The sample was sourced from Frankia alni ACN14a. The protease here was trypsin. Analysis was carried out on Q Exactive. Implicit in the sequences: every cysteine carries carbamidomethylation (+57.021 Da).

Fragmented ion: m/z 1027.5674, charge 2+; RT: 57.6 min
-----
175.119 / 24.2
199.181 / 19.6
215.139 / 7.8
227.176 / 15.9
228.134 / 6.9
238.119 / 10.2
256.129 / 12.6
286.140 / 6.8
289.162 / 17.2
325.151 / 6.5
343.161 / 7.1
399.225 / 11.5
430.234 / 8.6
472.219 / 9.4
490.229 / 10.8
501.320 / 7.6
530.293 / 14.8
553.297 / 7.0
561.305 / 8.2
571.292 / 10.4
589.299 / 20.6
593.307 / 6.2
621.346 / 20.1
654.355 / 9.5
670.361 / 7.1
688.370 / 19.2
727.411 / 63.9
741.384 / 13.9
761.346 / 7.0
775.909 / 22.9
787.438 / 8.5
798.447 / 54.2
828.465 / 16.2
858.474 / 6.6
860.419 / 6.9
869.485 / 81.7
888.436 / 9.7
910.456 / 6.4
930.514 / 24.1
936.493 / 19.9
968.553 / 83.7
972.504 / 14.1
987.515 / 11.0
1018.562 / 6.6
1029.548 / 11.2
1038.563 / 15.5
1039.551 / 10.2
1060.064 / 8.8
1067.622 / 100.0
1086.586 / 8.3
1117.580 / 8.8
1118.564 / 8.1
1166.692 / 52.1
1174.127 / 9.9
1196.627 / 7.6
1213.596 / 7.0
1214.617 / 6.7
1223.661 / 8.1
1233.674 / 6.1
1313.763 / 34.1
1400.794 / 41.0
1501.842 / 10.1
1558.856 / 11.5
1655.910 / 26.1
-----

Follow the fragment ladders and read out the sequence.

The precursor m/z of 1027.5674 at charge 2+ translates to a neutral mass of 2053.120 Da.

Take water plus a proton (19.018) as the start and read the y series from the C-terminus:
y1 175.119: +156.101 = R
y 501.320: +326.201 = a gap, left open
y 727.411: +226.091 = tentatively E + P, order unknown
y 798.447: +71.036 = A
y 869.485: +71.038 = A
y 968.553: +99.068 = V
y 1067.622: +99.069 = V
y 1166.692: +99.070 = V
y 1313.763: +147.071 = F
y 1400.794: +87.031 = S
y 1501.842: +101.048 = T
y 1558.856: +57.014 = G
y 1655.910: +97.054 = P
End of the y ladder to MH+: 398.22 = a gap, left open

b series, read from the N-terminus, starting from a proton (1.007):
b2 227.176: +226.169 = maybe L/I + L/I
b4 399.225: +172.049 = tentatively D + G, order unknown
b6 553.297: +154.072 = tentatively G + P, order unknown
b8 741.384: +188.087 = tentatively S + T, order unknown
b10 987.515: +246.131 = tentatively F + V, order unknown
b11 1086.586: +99.071 = V

Together the steps give {226.169}{172.049}PGTSFVVVAA{226.091}{326.201}R, with each open stretch written as its mass.

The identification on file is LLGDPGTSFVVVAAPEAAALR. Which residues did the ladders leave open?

LL accounts for the 226.169 gap (calc. 226.168).
GD accounts for the 172.049 gap (calc. 172.048).
PE accounts for the 226.091 gap (calc. 226.095).
AAAL accounts for the 326.201 gap (calc. 326.195).
Peptide mass: 2053.121 Da (calculated).

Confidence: 0.99
Matched peaks:
ion	m/z
y11	1067.622
y10	968.553
y9	869.485
y7	727.411
y8	798.447
y12	1166.692
y14	1400.794
y13	1313.763
y17	1655.910
y1	175.119
int. PGTSFV	589.299
a2	199.181
y17++	828.465
b2	227.176
b8	741.384
int. PGT	256.129
y16	1558.856
b4	399.225
b10	987.515
int. PGTSF	490.229
int. PGT-H2O	238.119
y15	1501.842
b11	1086.586
y5	501.320
int. PGTS	343.161
b6	553.297
int. LGD	286.140
precursor-H2O++	1018.562